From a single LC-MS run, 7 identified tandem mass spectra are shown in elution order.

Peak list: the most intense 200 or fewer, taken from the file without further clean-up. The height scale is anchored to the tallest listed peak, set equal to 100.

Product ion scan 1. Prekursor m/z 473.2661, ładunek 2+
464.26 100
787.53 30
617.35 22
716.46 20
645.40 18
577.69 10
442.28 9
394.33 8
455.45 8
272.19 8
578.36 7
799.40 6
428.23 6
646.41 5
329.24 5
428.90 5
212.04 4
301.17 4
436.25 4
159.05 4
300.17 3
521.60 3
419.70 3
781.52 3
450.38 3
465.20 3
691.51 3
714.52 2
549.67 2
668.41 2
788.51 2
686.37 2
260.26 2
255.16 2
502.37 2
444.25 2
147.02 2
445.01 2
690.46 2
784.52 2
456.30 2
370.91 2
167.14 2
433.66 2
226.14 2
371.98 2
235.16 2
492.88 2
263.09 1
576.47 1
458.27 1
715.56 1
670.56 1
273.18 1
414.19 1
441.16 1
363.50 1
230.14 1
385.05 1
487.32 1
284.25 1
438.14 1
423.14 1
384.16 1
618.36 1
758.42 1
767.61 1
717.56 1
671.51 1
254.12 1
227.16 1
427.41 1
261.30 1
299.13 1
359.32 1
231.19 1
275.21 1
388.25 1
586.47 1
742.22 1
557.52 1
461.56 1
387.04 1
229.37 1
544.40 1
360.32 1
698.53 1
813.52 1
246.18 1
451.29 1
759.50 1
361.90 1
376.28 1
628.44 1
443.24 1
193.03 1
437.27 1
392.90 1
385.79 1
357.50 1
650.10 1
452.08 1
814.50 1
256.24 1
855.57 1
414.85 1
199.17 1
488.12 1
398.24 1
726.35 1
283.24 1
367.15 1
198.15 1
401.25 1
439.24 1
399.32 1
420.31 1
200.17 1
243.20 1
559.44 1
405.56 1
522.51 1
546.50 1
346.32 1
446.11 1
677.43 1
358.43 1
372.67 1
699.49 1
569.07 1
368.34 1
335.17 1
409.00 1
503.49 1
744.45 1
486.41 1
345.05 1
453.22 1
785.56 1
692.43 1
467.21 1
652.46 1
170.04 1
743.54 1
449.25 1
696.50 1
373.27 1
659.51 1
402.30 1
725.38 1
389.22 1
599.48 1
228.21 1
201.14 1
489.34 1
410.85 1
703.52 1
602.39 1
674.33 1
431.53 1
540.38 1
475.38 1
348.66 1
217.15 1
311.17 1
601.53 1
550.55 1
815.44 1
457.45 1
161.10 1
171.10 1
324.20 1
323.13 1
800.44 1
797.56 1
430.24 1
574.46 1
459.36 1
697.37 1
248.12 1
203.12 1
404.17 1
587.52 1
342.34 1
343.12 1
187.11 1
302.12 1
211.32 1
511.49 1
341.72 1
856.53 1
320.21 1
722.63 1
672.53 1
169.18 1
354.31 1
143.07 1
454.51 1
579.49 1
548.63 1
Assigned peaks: [(260.26, "y2 +IK"), (617.35, "y5 +N[Deamidated]EL"), (716.46, "y6 +V"), (787.53, "y7 +A"), (394.33, "y7²⁺"), (159.05, "b2 +GT"), (329.24, "b4 +AV"), (686.37, "b7 +N[Deamidated]EL"), (799.40, "b8 +I"), (212.04, "b3-H2O"), (668.41, "b7-H2O"), (781.52, "b8-H2O"), (301.17, "a4"), (464.26, "parent-H2O²⁺"), (618.36, "y5 iso1"), (717.56, "y6 iso1"), (788.51, "y7 iso1"), (800.44, "b8 iso1")]
Candidate: GTAVN[Deamidated]ELIK
Estimated probability: 99%
Calculated mass: 944.5179 Da

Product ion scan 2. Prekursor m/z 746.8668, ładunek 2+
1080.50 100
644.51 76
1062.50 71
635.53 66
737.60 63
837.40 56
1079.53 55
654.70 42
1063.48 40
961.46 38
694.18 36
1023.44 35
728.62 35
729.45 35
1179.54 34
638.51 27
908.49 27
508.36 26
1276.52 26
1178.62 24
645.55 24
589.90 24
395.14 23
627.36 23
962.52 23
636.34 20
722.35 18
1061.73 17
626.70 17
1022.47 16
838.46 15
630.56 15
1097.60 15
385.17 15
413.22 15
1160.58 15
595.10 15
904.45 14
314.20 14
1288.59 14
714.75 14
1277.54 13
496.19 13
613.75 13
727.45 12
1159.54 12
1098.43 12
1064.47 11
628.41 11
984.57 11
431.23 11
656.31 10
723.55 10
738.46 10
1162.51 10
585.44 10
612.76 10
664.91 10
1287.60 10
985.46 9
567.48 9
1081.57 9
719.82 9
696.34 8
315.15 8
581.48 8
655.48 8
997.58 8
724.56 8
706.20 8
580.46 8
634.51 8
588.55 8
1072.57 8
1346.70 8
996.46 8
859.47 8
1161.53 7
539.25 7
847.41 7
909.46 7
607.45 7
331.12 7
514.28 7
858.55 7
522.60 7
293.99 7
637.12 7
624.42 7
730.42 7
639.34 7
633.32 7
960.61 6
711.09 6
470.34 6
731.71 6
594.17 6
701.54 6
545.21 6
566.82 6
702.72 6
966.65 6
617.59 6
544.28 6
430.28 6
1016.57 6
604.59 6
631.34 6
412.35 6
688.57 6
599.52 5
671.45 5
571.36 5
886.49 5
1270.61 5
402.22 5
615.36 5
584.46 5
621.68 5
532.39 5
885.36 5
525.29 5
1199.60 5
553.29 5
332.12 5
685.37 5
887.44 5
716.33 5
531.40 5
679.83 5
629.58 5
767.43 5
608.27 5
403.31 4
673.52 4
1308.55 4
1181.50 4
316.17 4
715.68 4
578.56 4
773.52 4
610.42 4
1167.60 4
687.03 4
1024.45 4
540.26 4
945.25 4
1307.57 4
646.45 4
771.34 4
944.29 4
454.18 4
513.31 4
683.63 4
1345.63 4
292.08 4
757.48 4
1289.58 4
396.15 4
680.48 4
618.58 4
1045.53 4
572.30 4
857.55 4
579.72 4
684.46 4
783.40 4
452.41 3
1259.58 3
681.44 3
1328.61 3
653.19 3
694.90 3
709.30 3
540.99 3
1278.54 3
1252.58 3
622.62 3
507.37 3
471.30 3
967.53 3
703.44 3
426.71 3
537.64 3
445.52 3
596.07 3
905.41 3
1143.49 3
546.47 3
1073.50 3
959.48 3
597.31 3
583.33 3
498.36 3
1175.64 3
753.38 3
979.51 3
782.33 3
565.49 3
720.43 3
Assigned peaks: [(508.36, "y4"), (722.35, "y6 +DV"), (837.40, "y7 +D"), (908.49, "y8 +A"), (1023.44, "y9 +N[Deamidated]"), (1080.50, "y10 +G"), (1179.54, "y11 +V"), (1308.55, "y12 +E"), (654.70, "y12²⁺"), (314.20, "b3 +ALE"), (413.22, "b4 +V"), (470.34, "b5 +G"), (656.31, "b7 +N[Deamidated]A"), (771.34, "b8 +D"), (1199.60, "b12"), (1346.70, "b13 +M[Oxidation]"), (1162.51, "y11-NH3"), (753.38, "b8-H2O"), (1328.61, "b13-H2O"), (385.17, "a4"), (395.14, "y3 or b4-H2O"), (737.60, "parent-H2O²⁺"), (838.46, "y7 iso1"), (909.46, "y8 iso1"), (1024.45, "y9 iso1"), (1081.57, "y10 iso1")]
Candidate: ALEVGN[Deamidated]ADDVLTM[Oxidation]K
Estimated probability: 95%
Calculated mass: 1491.7127 Da

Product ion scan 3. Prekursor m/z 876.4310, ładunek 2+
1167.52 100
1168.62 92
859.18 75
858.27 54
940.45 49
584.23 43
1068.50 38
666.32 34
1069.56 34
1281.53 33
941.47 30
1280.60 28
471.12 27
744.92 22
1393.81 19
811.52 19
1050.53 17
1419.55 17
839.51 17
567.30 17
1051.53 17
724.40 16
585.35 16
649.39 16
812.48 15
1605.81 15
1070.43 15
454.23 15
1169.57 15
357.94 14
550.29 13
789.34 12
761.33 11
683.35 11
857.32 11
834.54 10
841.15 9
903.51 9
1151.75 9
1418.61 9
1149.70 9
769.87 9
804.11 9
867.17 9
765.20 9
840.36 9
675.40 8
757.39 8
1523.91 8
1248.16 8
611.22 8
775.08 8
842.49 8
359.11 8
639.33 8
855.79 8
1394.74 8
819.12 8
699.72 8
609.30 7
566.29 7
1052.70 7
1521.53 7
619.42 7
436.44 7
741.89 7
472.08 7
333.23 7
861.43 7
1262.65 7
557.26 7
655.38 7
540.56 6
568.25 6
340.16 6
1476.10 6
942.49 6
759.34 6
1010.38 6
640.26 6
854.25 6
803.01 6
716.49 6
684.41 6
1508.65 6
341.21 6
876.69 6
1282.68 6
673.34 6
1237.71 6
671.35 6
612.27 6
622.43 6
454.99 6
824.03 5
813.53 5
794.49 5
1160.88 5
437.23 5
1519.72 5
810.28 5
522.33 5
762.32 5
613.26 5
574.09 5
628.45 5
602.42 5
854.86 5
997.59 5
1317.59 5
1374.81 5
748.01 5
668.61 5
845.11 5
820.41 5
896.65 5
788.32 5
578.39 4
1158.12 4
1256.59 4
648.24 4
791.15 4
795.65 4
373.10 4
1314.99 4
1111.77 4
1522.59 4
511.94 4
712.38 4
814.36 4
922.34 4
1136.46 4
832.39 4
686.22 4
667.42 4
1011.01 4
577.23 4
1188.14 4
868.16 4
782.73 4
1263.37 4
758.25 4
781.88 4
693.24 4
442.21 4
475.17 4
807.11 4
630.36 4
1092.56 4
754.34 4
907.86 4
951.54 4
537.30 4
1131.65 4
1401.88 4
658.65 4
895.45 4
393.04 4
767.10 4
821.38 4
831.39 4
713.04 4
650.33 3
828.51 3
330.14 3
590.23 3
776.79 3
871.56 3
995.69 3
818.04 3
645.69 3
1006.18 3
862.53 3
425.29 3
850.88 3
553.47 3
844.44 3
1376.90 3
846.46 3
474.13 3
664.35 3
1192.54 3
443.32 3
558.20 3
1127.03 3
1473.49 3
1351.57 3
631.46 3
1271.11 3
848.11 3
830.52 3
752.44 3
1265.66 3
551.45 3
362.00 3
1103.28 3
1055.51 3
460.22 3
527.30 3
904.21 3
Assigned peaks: [(333.23, "y3 +GEK"), (609.30, "y5 +LY"), (724.40, "y6 +D"), (839.51, "y7 +D"), (940.45, "y8 +T"), (1068.50, "y9 +Q"), (1167.52, "y10 +V"), (1280.60, "y11 +I"), (1393.81, "y12 +L"), (357.94, "b3 +NNE"), (471.12, "b4 +L"), (584.23, "b5 +I"), (683.35, "b6 +V"), (811.52, "b7 +Q"), (1418.61, "b12"), (1050.53, "y9-H2O"), (1262.65, "y11-H2O"), (340.16, "b3-H2O"), (454.23, "b4-NH3"), (566.29, "b5-H2O"), (567.30, "b5-NH3"), (666.32, "b6-NH3"), (895.45, "b8-NH3"), (330.14, "a3"), (655.38, "a6"), (867.17, "parent-H2O²⁺"), (472.08, "b4 iso1"), (568.25, "b5-NH3 iso1"), (585.35, "b5 iso1"), (667.42, "b6-NH3 iso1"), (684.41, "b6 iso1"), (840.36, "y7 iso1"), (941.47, "y8 iso1"), (1168.62, "y10 iso1"), (1394.74, "y12 iso1")]
Candidate: NNELIVQTDDLYGEK as its M+1 isotope
Estimated probability: 99%
Calculated mass: 1749.8421 Da

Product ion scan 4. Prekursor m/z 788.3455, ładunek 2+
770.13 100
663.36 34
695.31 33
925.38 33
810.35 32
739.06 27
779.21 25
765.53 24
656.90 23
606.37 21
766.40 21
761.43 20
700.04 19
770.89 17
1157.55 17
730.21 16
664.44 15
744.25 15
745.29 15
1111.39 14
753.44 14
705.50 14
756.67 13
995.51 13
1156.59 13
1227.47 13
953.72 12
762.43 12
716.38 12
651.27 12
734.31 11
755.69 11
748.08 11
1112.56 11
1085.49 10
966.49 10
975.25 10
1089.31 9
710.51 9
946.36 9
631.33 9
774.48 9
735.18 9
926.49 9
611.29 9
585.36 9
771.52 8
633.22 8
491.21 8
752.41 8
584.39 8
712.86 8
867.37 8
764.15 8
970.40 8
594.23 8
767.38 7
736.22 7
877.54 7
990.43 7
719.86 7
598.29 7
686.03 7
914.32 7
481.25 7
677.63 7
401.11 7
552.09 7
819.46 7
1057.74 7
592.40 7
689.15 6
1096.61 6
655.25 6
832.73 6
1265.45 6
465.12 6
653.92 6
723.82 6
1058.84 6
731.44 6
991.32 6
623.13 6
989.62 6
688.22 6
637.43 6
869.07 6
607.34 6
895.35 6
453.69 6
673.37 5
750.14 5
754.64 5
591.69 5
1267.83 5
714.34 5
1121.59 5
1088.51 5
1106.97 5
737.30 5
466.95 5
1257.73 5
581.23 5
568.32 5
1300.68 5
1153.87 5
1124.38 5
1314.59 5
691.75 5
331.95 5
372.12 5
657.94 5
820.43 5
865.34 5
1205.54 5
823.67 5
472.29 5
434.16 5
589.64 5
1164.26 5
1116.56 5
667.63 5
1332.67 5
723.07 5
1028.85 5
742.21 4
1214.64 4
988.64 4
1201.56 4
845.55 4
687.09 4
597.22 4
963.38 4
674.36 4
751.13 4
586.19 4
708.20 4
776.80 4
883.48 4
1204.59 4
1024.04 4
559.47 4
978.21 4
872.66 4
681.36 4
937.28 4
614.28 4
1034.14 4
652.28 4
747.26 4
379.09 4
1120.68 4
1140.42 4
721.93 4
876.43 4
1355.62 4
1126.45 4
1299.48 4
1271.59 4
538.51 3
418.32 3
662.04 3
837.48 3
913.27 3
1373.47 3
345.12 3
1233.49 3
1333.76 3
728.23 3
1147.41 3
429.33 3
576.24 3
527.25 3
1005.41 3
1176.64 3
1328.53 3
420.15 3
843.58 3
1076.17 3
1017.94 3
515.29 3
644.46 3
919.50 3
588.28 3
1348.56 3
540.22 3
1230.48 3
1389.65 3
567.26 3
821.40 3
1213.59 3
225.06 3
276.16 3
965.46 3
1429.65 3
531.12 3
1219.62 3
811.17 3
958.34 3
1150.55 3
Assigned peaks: [(434.16, "y4"), (491.21, "y5 +G"), (606.37, "y6 +D"), (663.36, "y7 +G"), (810.35, "y8 +F"), (925.38, "y9 +D"), (1111.39, "y10 +W"), (1389.65, "y12 +YD"), (695.31, "y12²⁺"), (739.06, "y13²⁺ +S"), (465.12, "b4"), (651.27, "b5 +W"), (970.40, "b8 +DFG"), (1085.49, "b9 +D"), (1213.59, "b11 +GA"), (1314.59, "b12 +T"), (633.22, "b5-H2O"), (895.35, "b7-H2O"), (779.21, "parent-H2O²⁺"), (607.34, "y6 iso1"), (652.28, "b5 iso1"), (664.44, "y7 iso1"), (811.17, "y8 iso1"), (926.49, "y9 iso1"), (1112.56, "y10 iso1")]
Candidate: VSYDWDFGDGATSR
Estimated probability: 90%
Calculated mass: 1574.6638 Da

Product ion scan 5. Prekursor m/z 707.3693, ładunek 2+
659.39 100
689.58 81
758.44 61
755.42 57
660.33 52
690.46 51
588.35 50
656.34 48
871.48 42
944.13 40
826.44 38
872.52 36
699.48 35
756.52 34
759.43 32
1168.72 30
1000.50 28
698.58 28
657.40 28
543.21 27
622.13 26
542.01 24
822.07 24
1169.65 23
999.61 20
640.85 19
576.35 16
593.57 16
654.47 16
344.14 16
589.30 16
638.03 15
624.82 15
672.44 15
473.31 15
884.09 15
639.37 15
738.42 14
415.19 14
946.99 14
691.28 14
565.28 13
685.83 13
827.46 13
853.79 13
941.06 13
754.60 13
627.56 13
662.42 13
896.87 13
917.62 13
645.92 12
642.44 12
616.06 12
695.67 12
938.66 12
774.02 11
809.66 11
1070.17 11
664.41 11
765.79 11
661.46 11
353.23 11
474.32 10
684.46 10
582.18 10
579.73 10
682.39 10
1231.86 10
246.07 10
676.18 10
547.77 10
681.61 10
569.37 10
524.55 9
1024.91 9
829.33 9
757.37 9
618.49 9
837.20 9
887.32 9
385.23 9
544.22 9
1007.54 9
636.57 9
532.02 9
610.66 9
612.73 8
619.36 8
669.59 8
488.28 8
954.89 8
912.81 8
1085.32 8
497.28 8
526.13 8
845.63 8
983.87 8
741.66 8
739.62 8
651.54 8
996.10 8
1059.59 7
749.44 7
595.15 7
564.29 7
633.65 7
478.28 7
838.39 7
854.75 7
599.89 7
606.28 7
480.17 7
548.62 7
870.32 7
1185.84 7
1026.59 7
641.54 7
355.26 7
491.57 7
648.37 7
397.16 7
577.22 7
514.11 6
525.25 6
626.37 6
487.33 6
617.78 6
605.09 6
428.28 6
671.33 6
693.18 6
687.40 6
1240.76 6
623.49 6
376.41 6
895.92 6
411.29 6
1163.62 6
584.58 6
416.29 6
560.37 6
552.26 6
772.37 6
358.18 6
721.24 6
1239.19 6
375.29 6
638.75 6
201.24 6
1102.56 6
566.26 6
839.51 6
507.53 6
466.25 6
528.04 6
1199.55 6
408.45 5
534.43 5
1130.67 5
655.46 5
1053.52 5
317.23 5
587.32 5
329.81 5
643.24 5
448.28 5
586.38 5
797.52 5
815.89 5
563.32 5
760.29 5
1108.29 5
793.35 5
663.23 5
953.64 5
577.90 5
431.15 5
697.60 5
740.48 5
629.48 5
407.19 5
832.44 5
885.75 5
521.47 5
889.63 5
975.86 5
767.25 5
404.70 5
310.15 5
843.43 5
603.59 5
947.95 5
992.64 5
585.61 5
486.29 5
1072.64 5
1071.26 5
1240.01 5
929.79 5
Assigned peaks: [(246.07, "y2 +AR"), (473.31, "y4 +NI"), (588.35, "y5 +D"), (659.39, "y6 +A"), (758.44, "y7 +V"), (871.48, "y8 +L"), (999.61, "y9 +Q"), (593.57, "y11²⁺ +DA"), (344.14, "b3 +DLD"), (415.19, "b4 +A"), (543.21, "b5 +Q"), (656.34, "b6 +L"), (755.42, "b7 +V"), (826.44, "b8 +A"), (1168.72, "b11 +DNI"), (397.16, "b4-H2O"), (525.25, "b5-H2O"), (738.42, "b7-NH3"), (201.24, "a2"), (698.58, "parent-H2O²⁺"), (544.22, "b5 iso1"), (589.30, "y5 iso1"), (660.33, "y6 iso1"), (739.62, "b7-NH3 iso1"), (756.52, "b7 iso1"), (759.43, "y7 iso1"), (827.46, "b8 iso1"), (1169.65, "b11 iso1")]
Candidate: DLDAQLVADNIAR
Estimated probability: 99%
Calculated mass: 1412.7260 Da

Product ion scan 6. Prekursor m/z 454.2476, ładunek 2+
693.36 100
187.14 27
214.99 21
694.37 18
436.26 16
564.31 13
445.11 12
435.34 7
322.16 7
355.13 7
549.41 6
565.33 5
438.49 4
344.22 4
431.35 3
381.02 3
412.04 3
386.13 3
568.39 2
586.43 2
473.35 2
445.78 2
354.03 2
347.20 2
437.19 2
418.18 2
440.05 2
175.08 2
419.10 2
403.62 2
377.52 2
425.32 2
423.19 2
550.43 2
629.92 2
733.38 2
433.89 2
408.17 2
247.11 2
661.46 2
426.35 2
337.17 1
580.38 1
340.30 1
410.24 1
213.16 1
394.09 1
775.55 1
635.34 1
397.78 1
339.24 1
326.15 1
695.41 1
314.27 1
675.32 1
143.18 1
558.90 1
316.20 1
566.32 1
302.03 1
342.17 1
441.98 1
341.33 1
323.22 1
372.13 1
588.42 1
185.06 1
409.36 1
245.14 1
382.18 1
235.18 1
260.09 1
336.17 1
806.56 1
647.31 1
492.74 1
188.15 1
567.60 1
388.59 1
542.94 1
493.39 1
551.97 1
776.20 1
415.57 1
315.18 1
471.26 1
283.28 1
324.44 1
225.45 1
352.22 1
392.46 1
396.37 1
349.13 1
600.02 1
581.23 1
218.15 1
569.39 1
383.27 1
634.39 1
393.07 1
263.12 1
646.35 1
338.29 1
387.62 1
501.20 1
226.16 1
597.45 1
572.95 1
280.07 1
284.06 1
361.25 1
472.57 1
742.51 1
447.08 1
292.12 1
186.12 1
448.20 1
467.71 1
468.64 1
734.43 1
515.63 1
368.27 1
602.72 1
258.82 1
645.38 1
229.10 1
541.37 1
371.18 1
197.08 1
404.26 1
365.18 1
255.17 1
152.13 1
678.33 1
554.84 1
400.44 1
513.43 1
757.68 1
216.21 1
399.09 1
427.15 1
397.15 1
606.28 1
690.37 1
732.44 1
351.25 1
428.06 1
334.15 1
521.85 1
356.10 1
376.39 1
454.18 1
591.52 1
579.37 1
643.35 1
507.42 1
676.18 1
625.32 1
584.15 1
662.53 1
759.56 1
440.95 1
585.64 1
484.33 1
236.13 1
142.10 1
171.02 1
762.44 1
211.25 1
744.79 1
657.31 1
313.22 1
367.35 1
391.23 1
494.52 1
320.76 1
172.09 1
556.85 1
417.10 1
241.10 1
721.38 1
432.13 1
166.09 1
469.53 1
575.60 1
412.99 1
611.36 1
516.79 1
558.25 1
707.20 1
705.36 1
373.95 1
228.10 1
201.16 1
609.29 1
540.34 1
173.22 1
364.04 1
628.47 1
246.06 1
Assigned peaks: [(322.16, "y2 +FR"), (435.34, "y3 +L"), (564.31, "y4 +E"), (693.36, "y5 +E"), (347.20, "y5²⁺"), (214.99, "b2 +TL"), (344.22, "b3 +E"), (473.35, "b4 +E"), (586.43, "b5 +L"), (568.39, "b5-H2O"), (187.14, "a2"), (445.11, "parent-H2O²⁺"), (565.33, "y4 iso1"), (569.39, "b5-H2O iso1"), (694.37, "y5 iso1")]
Candidate: TLEELFR
Estimated probability: 99%
Calculated mass: 906.4811 Da

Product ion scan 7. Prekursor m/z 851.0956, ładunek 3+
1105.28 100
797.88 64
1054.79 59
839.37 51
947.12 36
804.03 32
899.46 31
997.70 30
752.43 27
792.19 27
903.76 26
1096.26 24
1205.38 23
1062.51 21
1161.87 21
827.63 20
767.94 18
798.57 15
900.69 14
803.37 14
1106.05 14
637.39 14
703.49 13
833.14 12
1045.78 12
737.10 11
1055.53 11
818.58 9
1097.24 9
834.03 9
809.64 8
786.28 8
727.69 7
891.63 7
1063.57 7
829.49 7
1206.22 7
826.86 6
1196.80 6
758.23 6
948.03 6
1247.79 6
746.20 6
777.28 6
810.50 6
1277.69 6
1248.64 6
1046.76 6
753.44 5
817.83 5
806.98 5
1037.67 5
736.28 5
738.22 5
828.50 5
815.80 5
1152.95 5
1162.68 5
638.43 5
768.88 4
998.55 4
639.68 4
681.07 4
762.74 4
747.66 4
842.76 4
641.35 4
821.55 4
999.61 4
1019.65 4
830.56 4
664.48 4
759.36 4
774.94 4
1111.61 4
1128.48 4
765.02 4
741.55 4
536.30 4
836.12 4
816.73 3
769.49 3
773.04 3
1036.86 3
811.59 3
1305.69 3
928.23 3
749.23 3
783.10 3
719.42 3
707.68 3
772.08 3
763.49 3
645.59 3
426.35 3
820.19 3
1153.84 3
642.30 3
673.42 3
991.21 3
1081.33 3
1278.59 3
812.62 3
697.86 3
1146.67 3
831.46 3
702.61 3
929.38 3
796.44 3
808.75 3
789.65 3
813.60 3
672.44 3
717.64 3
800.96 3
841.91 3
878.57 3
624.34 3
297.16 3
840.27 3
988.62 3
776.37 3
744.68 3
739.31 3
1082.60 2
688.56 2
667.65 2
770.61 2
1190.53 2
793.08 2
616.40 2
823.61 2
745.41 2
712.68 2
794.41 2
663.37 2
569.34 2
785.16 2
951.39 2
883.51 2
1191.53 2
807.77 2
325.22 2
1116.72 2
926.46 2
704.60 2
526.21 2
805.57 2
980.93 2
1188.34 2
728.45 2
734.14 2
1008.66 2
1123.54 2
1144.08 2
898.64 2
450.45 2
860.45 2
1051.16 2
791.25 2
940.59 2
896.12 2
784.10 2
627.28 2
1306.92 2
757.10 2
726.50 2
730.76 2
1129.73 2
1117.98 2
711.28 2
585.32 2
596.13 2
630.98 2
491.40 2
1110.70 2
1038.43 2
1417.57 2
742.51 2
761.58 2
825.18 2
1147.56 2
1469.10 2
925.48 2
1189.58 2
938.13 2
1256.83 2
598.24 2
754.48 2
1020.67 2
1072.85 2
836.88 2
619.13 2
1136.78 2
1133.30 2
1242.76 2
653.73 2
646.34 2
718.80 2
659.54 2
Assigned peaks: [(536.30, "y4"), (637.39, "y5 +T"), (752.43, "y6 +N[Deamidated]"), (899.46, "y7 +F"), (1062.51, "y8 +Y"), (1190.53, "y9 +Q"), (1277.69, "y10 +S"), (767.94, "y12²⁺ +EK"), (803.37, "y13²⁺ +A"), (903.76, "y15²⁺ +VT"), (947.12, "y16²⁺ +S"), (997.70, "y17²⁺ +T"), (1054.79, "y18²⁺ +N"), (1105.28, "y19²⁺ +T"), (1161.87, "y20²⁺ +L"), (1205.38, "y21²⁺ +S"), (1146.67, "b12"), (1096.26, "y19-H2O²⁺"), (703.49, "y11²⁺ or y18³⁺"), (638.43, "y5 iso1"), (753.44, "y6 iso1"), (1063.57, "y8 iso1"), (1147.56, "b12 iso1"), (1191.53, "y9 iso1"), (1278.59, "y10 iso1")]
Candidate: AASLTNTSVTAEKSQYFN[Deamidated]TFTLR
Estimated probability: 98%
Calculated mass: 2550.2602 Da

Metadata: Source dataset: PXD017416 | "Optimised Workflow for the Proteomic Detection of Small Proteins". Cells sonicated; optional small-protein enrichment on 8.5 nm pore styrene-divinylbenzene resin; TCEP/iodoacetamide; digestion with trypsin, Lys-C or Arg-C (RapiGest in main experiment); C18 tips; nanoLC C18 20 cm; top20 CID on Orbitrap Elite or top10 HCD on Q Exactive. The sample: organism: Bacillus subtilis; strain: 168 trp+; material: cells; extract: Arg-C digest; method: LTQ Orbitrap Elite, CID. Cleavage enzyme: trypsin. Fragmentation by CID. Fragment tolerance: 0.5 m/z.